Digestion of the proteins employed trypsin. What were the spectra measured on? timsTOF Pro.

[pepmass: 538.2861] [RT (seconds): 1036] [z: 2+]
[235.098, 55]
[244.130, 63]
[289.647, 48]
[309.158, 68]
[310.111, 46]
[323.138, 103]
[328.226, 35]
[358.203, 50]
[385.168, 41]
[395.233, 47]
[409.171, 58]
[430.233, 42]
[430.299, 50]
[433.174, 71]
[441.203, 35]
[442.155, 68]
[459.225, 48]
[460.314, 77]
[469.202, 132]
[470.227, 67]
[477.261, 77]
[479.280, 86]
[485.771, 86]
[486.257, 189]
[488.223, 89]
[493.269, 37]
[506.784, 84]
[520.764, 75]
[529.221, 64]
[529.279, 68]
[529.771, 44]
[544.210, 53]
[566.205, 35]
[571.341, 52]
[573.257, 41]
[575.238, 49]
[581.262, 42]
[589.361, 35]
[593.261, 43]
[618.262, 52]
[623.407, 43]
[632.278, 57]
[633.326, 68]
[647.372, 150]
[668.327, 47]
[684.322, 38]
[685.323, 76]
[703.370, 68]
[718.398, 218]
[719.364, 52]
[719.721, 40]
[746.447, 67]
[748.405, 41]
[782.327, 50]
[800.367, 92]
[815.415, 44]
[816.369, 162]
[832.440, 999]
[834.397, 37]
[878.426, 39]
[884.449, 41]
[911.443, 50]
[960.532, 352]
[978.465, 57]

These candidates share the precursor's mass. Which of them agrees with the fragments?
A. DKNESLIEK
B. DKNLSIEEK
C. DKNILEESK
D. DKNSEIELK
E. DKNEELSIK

Answer: E

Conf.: 99%
Fragment annotation: 244.130 [b2], 460.314 [y4], 469.202 [b4-H2O], 529.279 [precursor-H2O++], 529.771 [precursor-NH3++], 571.341 [y5-H2O], 589.361 [y5], 718.398 [y6], 815.415 [y7-NH3], 816.369 [b7], 832.440 [y7], 911.443 [b8-H2O], 960.532 [y8]